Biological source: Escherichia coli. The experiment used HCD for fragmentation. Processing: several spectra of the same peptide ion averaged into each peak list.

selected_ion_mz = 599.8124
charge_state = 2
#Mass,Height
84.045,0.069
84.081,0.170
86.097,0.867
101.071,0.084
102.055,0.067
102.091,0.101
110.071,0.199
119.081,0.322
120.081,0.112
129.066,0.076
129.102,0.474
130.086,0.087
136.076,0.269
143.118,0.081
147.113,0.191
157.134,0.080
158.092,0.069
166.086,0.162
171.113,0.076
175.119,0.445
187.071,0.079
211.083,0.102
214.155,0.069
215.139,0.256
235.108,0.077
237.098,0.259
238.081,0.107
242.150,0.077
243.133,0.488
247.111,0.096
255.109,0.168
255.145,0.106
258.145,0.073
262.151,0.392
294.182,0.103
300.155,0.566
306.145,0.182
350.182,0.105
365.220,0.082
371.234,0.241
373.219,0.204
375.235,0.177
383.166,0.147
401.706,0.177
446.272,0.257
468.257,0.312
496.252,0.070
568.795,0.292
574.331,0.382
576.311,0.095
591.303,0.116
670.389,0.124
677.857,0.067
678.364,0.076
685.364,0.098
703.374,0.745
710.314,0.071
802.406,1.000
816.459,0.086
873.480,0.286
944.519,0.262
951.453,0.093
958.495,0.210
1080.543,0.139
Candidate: TH[Oxidation]AGIEQAISR
Confidence: 0.99
Formula: C49H83N17O18
Matched intensity: 48%
From protein: Isocitrate lyase (aceA, P0A9G6)
Residues: 265-275
Fragment annotation: 175.119 = y1 +R | 262.151 = y2 +S | 375.235 = y3 +I | 446.272 = y4 +A | 574.331 = y5 +Q | 703.374 = y6 +E | 816.459 = y7 +I | 873.480 = y8 +G | 944.519 = y9 +A | 255.109 = b2 +TH[Oxidation] | 383.166 = b4 +AG | 496.252 = b5 +I | 158.092 = y1-17 | 685.364 = y6-18 | 1080.543 = y10-17 | 237.098 = b2-18 | 468.257 = a5 | 591.303 = parent-17^2 | 242.150 = int. AGI | 300.155 = int. GIE | 84.045 = immonium E-18 | 86.097 = immonium L/I | 101.071 = immonium Q | 102.055 = immonium E | 110.071 = immonium H